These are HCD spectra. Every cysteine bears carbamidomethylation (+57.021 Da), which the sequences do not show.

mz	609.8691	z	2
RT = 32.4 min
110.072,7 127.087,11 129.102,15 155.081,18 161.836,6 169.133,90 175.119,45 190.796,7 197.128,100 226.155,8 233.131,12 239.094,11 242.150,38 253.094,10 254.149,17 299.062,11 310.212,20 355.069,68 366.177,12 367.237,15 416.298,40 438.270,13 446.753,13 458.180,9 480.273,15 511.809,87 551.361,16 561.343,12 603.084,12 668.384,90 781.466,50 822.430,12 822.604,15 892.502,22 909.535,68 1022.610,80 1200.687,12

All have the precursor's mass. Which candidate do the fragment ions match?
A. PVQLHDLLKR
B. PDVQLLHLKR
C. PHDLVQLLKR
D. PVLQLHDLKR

Option D, PVLQLHDLKR. Match counts for b and y ions: 8 for A, 3 for B, 3 for C and 11 for D.

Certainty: confident
Fragment annotation: {"110.072": "imm(H)", "169.133": "a2", "175.119": "y1", "197.128": "b2", "242.150": "internal-LQ", "253.094": "internal-HD", "310.212": "b3", "366.177": "internal-LHD", "416.298": "y3", "438.270": "b4", "446.753": "y7-NH3^2", "511.809": "y8^2", "561.343": "y9^2", "668.384": "y5", "781.466": "y6", "892.502": "y7-NH3", "909.535": "y7", "1022.610": "y8"}